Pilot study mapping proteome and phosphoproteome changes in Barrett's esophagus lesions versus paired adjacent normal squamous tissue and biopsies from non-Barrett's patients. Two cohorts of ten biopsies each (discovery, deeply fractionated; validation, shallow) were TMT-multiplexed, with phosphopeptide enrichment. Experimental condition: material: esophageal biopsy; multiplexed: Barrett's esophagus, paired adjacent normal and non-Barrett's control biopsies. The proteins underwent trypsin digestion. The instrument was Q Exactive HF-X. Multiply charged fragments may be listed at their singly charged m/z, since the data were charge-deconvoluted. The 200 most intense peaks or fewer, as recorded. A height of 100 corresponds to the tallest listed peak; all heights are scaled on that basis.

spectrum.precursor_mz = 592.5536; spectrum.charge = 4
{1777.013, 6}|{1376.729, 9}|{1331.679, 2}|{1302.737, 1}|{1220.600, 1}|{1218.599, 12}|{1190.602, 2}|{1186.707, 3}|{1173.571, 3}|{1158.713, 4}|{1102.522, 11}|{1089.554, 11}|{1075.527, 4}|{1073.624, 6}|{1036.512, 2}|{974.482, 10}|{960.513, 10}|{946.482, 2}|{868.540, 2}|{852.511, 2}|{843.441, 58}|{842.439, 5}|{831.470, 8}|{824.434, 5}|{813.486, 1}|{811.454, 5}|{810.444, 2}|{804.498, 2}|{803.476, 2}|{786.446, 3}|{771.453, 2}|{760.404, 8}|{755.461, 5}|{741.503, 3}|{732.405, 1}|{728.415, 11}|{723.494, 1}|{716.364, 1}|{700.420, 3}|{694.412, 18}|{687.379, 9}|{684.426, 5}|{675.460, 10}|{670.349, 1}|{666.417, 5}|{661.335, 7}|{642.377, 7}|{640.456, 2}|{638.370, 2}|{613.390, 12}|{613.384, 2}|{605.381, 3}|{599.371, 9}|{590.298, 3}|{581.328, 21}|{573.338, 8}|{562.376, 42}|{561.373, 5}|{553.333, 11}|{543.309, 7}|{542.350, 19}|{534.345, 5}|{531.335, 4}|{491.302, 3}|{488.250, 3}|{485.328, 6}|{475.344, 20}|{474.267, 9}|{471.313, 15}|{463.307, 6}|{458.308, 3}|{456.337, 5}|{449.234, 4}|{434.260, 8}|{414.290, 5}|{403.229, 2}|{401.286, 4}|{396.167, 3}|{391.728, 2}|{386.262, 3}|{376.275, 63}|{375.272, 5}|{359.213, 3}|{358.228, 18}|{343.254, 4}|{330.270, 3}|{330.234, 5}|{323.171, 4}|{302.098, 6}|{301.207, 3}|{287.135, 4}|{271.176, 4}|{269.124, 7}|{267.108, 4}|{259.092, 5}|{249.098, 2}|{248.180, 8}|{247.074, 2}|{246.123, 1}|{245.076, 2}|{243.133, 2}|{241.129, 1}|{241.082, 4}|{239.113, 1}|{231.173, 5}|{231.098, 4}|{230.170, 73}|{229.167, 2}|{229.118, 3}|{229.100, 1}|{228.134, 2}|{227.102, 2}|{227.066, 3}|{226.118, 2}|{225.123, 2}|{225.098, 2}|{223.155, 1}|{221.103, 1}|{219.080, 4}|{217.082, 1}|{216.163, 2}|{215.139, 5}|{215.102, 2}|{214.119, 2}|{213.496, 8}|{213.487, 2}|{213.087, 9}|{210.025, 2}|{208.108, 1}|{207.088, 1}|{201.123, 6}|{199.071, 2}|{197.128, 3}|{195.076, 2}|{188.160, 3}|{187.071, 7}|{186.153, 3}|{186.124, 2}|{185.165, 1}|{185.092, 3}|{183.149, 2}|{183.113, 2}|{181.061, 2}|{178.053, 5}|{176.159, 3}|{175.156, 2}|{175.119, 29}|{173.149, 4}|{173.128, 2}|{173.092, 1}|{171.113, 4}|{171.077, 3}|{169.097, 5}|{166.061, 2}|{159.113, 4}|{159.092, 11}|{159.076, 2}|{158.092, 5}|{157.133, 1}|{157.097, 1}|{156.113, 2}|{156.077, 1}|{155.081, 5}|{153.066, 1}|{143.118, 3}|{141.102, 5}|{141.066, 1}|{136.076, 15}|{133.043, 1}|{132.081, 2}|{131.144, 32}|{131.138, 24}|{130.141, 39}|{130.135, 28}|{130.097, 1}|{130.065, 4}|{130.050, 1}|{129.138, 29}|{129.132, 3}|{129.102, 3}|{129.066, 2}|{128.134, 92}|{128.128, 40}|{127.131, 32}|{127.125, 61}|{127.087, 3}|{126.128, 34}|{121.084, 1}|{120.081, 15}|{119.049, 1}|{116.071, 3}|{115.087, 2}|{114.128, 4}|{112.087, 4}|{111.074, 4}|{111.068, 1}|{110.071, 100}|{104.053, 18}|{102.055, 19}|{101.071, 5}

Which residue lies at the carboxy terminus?
R, that is, arginine.

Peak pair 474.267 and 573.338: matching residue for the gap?
Spacing 99.071 -> valine (V), residue mass 99.068.

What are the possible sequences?
[TMT6plex]-FGFLHEEELPDHNVAVER (99%)

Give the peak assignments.
H immonium	110.071
reporter	128.134
tag ion	230.170
reporter	127.125
reporter	128.128
reporter	130.141
reporter	126.128
reporter	127.131
reporter	131.144
reporter	129.138
y1	175.119
reporter	130.135
reporter	131.138
b3	581.328
E immonium	102.055
b4	694.412
F immonium	120.081
b8	1218.599
a3	553.333
b7	1089.554
b15-NH3++	974.482
b6	960.513
y4	474.267
y6	687.379
b2	434.260
b5	831.470
y5	573.338
y1-NH3	158.092
a4	666.417
tag ion iso1	231.173
y7	824.434
H immonium iso1	111.074
R-NH3 immonium	112.087
y2-NH3	287.135
reporter	129.132
a5	803.476
y3	403.229
a8	1190.602
y9	1036.512
b9	1331.679
y6-NH3	670.349
F immonium iso1	121.084

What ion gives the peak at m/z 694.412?
m/z 694.412: b4, the first 4 residues (FGFL), charge 1+.

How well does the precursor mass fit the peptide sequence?
The theoretical m/z is 592.5537, which gives an error of -0.2 ppm.